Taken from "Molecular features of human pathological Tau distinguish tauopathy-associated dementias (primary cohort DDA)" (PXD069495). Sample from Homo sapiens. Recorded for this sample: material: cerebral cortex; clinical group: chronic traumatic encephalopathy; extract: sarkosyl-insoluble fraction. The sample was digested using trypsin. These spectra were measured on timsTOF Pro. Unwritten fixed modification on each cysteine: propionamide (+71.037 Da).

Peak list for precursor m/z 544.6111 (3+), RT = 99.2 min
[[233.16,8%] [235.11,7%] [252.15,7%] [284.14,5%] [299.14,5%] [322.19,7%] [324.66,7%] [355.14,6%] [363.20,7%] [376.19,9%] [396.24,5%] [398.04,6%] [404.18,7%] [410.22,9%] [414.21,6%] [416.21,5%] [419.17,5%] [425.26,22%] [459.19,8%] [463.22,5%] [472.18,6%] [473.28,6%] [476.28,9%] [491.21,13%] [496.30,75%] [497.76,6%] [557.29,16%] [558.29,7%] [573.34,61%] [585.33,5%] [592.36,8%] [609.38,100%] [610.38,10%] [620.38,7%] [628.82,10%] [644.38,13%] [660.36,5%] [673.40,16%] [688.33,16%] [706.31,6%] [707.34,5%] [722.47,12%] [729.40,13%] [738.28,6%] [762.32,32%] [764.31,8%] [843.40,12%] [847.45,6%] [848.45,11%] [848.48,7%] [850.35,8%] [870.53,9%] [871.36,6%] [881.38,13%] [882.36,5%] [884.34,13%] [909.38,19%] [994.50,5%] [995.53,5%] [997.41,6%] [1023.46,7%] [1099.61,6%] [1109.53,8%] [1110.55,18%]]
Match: FDLFDFCYHLLK 90%
Modifications: only the fixed ones; Chemical formula: C80H110N16O19S; Calculated monoisotopic mass: 1630.7854 Da; Precursor error: +16.0 ppm; Explained intensity: 8%; Bonds covered: 5 of 11; Taxon: Homo sapiens; Precursor neutral mass: 1630.811 Da; Residues whose order the peaks leave open: F1-L3, Y8-K12
Labelled peaks:
- 673.40: y5
- 847.45: y6
- 497.76: y7(2+)
- 1109.53: y8
- 628.82: y9(2+)
- 376.19: b3
- 235.11: a2
Probable second peptide in the scan: CPFIDDFILALHR, charge 3, m/z 544.28; its peaks: y3 425.26, y4 496.30, y5 609.38, y6 722.47, b6 762.32, b7 909.38